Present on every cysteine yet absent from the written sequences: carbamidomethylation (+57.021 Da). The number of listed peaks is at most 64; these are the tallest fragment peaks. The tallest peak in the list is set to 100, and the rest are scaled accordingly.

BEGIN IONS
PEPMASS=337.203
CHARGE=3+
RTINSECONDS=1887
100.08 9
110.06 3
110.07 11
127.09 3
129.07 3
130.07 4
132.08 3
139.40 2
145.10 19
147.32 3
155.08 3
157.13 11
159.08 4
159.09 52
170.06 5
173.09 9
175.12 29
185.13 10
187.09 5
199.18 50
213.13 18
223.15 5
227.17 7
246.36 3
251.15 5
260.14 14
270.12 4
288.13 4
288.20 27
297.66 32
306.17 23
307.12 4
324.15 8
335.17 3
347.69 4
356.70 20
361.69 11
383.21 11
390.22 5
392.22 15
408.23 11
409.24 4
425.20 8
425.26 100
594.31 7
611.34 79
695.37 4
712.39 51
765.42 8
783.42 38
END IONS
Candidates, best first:
1. LIATWHIR [0.99]
Modified residues: none
Formula: C48H76N14O10
Share of listed intensity explained: 89%
From protein: SIR2-like domain-containing protein (FEAC_25660, A0A0D8FS11)
Species: Ferrimicrobium acidiphilum
Neutral mass: 1008.587 Da
Residues whose order the peaks leave open: none
Peaks accounted for: 175.12 -> y1 | 288.20 -> y2 | 425.26 -> y3 | 213.13 -> y3^2 | 611.34 -> y4 | 306.17 -> y4^2 | 712.39 -> y5 | 356.70 -> y5^2 | 783.42 -> y6 | 392.22 -> y6^2 | 227.17 -> b2 | 408.23 -> y3-NH3 | 594.31 -> y4-NH3 | 297.66 -> y4-NH3^2 | 695.37 -> y5-NH3 | 347.69 -> y5-H2O^2 | 765.42 -> y6-H2O | 383.21 -> y6-H2O^2 | 409.24 -> b7-H2O^2 | 199.18 -> a2 | 145.10 -> int(AT-CO) | 155.08 -> int(AT-H2O) | 157.13 -> int(IA-CO) | 173.09 -> int(AT) | 185.13 -> int(IA) | 223.15 -> int(HI-CO) | 251.15 -> int(HI) | 260.14 -> int(TW-CO) | 288.13 -> int(TW) | 324.15 -> int(WH) | 110.07 -> Imm-H | 159.09 -> Imm-W

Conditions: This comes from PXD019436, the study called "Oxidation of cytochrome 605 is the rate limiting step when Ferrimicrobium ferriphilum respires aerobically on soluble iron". The analysed material came from Ferrimicrobium acidiphilum DSM 19497. Sample details: strain: DSM 19497; material: cells. The enzyme used for digestion was trypsin. Recorded with HCD fragmentation (instrument: Orbitrap Fusion).